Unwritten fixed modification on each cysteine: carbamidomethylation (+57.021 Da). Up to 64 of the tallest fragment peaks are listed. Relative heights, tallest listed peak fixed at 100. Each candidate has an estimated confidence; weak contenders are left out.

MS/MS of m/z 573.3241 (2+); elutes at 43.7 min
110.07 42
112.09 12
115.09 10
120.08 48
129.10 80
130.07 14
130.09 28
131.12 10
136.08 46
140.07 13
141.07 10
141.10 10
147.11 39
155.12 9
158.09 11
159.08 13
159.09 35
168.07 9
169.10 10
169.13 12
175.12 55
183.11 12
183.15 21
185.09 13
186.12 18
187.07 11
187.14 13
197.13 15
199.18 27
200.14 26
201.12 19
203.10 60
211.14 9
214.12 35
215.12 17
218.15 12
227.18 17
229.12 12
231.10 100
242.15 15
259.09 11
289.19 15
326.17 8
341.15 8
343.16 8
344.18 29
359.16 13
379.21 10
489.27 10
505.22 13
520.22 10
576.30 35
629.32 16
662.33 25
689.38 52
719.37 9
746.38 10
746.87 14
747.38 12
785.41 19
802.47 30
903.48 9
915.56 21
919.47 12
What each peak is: y1 +K (147.11) | y2 +A (218.15) | y3 +A (289.19) | y5 +AE (489.27) | y6 +S (576.30) | y7 +L (689.38) | y8 +L (802.47) | y9 +L (915.56) | b2 +TE (231.10) | b3 +L (344.18) | y1-H2O (129.10) | y1-NH3 (130.09) | y2-H2O (200.14) | y2-NH3 (201.12) | b3-H2O (326.17) | a2 (203.10) | internal AEAA (343.16)
First choice: TELLLSAEAAK
How sure: 0.99
PTMs: none | Molecular formula: C50H88N12O18 | Monoisotopic mass: 1144.6340 Da | Matched intensity: 42% | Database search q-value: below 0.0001

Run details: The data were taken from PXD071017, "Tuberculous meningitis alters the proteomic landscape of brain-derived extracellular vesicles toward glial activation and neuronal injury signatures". Derived from Oryctolagus cuniculus. enzyme=trypsin. Instrument | Orbitrap Exploris 240.